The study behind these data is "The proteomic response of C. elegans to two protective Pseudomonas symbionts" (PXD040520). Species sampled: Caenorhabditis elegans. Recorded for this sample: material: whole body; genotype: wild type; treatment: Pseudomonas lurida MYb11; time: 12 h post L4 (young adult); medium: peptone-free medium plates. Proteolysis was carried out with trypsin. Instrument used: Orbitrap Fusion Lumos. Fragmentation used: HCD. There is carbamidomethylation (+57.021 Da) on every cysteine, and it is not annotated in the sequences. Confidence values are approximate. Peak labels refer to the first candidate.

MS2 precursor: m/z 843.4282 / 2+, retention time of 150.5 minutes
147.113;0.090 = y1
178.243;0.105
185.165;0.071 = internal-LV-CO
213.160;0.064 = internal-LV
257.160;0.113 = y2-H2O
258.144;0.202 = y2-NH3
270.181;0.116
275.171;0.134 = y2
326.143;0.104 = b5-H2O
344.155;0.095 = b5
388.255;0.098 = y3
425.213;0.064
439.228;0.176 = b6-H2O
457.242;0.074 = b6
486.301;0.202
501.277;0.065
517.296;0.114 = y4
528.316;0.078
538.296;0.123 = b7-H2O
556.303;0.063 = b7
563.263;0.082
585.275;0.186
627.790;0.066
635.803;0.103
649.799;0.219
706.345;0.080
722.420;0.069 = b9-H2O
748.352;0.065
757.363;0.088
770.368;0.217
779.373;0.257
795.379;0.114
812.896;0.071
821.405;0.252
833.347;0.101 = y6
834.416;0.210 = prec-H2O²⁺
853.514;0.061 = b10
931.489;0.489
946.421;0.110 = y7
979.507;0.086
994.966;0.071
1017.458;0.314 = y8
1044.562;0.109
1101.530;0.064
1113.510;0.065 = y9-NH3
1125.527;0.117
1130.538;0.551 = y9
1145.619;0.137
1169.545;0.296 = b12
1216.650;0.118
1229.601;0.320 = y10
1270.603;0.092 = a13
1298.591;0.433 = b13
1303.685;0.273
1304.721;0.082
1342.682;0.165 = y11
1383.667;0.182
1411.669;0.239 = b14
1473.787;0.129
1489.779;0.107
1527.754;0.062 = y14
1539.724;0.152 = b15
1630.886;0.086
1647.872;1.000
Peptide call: GTGGALVLAIYDEIQK + a potassium ion in place of a proton (+37.956 Da) (site open)
Confidence: 0.90
Precursor neutral mass: 1684.842 Da